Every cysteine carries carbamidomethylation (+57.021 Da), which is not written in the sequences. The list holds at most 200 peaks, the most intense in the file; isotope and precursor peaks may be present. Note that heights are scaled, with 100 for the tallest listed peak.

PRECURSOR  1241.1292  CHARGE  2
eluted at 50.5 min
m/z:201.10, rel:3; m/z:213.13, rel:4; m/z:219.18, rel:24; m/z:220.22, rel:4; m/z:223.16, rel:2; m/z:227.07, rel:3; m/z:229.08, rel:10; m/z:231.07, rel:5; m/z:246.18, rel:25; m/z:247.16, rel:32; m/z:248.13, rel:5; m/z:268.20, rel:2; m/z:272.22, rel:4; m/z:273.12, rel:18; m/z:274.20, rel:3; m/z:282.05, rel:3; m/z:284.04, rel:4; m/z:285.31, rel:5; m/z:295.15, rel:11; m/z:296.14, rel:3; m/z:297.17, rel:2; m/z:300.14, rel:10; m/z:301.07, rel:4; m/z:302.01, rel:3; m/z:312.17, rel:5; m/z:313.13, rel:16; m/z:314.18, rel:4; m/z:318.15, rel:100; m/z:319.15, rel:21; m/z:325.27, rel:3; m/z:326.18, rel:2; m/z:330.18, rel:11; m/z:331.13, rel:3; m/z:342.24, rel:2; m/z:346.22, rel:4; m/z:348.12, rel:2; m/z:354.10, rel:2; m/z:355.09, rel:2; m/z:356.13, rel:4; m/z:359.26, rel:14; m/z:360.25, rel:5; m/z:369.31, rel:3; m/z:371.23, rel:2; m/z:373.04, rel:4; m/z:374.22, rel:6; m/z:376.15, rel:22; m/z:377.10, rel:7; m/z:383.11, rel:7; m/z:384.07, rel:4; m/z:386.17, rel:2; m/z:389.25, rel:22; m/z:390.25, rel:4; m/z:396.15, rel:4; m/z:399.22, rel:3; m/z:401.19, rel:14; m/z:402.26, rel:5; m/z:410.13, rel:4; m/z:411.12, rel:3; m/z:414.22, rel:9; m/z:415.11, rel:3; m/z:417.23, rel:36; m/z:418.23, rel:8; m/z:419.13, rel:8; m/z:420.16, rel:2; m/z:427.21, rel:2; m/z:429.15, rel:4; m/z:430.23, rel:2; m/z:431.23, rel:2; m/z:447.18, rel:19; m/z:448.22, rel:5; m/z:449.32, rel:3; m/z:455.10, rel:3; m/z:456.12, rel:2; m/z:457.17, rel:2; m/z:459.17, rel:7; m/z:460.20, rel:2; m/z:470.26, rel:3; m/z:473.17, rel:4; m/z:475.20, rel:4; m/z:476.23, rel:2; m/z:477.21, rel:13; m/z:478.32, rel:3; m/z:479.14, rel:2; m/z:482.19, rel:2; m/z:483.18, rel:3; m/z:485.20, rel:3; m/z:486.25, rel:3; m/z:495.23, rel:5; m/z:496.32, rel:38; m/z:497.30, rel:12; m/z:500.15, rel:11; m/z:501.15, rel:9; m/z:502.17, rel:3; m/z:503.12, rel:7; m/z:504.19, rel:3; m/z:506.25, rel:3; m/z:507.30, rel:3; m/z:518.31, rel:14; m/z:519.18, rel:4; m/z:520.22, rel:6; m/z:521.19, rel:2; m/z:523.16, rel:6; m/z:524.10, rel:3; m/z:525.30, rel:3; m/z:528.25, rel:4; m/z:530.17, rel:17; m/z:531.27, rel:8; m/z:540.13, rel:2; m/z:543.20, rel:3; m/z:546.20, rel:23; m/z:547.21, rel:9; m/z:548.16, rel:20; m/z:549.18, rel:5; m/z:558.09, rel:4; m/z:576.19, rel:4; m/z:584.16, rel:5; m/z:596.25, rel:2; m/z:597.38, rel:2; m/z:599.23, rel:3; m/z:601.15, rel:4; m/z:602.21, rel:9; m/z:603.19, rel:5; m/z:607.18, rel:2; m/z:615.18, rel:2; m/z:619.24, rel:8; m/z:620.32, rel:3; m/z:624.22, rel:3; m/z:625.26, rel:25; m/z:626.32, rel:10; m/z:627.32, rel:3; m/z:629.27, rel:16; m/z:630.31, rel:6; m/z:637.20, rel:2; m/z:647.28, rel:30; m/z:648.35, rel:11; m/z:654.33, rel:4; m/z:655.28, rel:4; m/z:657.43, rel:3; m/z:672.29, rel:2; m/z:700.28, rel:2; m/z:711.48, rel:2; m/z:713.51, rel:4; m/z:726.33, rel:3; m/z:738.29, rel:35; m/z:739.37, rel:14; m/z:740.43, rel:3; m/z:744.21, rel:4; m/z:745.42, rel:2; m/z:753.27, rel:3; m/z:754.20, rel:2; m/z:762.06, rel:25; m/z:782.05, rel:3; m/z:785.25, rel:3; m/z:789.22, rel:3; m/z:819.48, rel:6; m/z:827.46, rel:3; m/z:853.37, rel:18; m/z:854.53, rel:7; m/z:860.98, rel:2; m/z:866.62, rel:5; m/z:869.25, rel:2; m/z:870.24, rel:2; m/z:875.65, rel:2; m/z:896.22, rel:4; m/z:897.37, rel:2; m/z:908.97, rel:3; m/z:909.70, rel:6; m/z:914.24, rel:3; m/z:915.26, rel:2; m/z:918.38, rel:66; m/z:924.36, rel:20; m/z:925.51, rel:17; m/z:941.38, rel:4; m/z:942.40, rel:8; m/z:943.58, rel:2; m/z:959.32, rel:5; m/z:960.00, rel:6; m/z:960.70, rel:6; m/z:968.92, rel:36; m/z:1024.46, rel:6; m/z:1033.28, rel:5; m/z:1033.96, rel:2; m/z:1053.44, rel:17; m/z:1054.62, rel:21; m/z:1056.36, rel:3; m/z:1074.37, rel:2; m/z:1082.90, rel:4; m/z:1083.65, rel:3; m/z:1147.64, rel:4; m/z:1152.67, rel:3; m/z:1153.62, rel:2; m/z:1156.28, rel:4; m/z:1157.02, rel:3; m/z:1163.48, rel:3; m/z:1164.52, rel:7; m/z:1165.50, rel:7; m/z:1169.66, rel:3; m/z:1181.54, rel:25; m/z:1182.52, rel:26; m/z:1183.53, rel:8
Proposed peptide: AVFVETPTNPLMQEADIEHIAR (near certain)
Modifications: none | Mass error: +2.8 ppm | Intensity explained: 46% | Bond coverage: 14 of 21 | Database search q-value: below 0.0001 | Observed mass: 2480.244 Da | Stretches of unproven order: A1-F3, P7-N9, P10-M12, A21-R22
Explained peaks:
  229.08 y2-NH3
  246.18 y2
  300.14 b3-H2O
  318.15 b3
  359.26 y3
  389.25 a4
  399.22 b4-H2O
  417.23 b4
  418.23 b4 iso1
  496.32 y4
  497.30 y4 iso1
  518.31 a5
  528.25 b5-H2O
  546.20 b5
  547.21 b5 iso1
  619.24 a6
  625.26 y5
  626.32 y5 iso1
  629.27 b6-H2O
  630.31 b6-H2O iso1
  647.28 b6
  648.35 b6 iso1
  726.33 b7-H2O
  738.29 y6
  739.37 y6 iso1
  762.06 y13²⁺
  853.37 y7
  854.53 y7 iso1
  918.38 y16²⁺
  924.36 y8
  941.38 b9-H2O
  942.40 b9-NH3
  943.58 b9-NH3 iso1
  968.92 y17²⁺
  1053.44 y9
  1181.54 y10

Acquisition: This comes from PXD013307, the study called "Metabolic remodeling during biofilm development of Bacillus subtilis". The sample was sourced from Bacillus subtilis subsp. subtilis NCIB 3610 = ATCC 6051 = DSM 10. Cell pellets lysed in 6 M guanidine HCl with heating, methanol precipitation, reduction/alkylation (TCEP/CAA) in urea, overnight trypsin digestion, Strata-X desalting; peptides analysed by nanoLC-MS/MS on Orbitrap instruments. Recorded for this sample: strain: NCIB 3610; material: pellicle biofilm cells; time: 28 h. Cleaved with trypsin. For these spectra the fragmentation method was HCD. Fragments were measured at unit resolution, so match them within 0.5 m/z.